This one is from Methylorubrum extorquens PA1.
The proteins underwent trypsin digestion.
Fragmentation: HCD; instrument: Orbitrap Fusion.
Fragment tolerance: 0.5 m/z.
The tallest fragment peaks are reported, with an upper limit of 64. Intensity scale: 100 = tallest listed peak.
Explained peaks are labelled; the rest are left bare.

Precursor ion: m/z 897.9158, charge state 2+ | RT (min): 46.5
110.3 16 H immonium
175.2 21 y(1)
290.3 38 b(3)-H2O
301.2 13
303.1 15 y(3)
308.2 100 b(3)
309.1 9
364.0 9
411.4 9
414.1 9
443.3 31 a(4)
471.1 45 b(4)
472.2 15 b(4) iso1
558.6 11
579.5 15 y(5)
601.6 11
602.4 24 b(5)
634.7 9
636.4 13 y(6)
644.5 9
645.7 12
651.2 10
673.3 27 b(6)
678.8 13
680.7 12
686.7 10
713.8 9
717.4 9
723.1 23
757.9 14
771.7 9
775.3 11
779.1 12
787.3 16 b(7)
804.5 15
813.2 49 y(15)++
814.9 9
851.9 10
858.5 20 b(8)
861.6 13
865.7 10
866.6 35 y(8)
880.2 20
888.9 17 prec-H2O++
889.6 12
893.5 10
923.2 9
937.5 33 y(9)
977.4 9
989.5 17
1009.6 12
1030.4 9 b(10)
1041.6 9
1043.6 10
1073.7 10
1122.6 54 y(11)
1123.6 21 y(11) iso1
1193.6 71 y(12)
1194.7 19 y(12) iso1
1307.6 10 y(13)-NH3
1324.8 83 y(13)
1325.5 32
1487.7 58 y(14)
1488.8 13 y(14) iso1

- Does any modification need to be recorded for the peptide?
  None to report.

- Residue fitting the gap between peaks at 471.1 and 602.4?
  Measured gap 131.3 versus residue mass 131.0: a match to methionine (M).

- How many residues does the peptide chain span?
  17 residues in total.

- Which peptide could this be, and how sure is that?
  {"GLHYMANAATEGFEGAR": "very high, 99%"}

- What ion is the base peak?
  Identity of m/z 308.2: b(3) - the first 3 residues (GLH), charge 1+.

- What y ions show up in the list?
  y1, y3, y5, y6, y8, y9, y11, y12, y13, y14 and y15.